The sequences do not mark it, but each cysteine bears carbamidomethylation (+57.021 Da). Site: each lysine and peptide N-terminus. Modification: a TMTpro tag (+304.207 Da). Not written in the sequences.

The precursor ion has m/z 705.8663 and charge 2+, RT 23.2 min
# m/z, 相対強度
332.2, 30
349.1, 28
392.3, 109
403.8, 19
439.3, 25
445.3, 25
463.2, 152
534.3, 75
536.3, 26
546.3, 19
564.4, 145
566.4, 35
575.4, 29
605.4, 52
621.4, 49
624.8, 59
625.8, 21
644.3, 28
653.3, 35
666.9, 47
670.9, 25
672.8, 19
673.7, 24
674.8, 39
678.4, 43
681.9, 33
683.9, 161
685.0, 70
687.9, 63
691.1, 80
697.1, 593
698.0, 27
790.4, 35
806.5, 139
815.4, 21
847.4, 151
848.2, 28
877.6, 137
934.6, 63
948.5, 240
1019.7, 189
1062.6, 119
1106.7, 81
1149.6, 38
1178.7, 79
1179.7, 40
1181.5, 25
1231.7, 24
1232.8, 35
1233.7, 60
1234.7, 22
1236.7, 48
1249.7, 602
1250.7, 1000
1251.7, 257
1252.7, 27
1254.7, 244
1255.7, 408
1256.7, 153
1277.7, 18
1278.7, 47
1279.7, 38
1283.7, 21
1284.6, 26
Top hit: SATGGQAGQSSR
Match confidence: 0.99
Modifications: only the fixed ones
Chemical formula: C49[13C]7H96N18[15N]2O22
Calculated monoisotopic mass: 1409.7184 Da
Mass error: -0.2 ppm
Species: Streptomyces venezuelae
Residues the ladder does not order: none
Fragment ions: 332.2 (y3-NH3); 349.1 (y3); 392.3 (b1); 445.3 (b2-H2O); 463.2 (b2); 534.3 (y5); 536.3 (a3); 564.4 (b3); 605.4 (y6); 621.4 (b4); 678.4 (b5); 697.1 (prec-H2O++); 790.4 (y8); 806.5 (b6); 847.4 (y9); 877.6 (b7); 934.6 (b8); 948.5 (y10); 1019.7 (y11); 1062.6 (b9); 1149.6 (b10); 1236.7 (b11)

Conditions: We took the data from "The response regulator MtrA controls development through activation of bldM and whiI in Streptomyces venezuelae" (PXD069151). The biological source of the sample is Streptomyces venezuelae. Recorded for this sample: strain: NRRL B-65442; material: mycelium from agar colonies; time: 5 days; mixed channels: wild type and mtrA deletion, each on MYM agar and R2YE agar; genome: NZ_CP018074.1. Proteins were cut into peptides with trypsin. Spectra were acquired by CID fragmentation; the instrument was Orbitrap Eclipse. Fragment masses are of low resolution, good to about 0.5 m/z.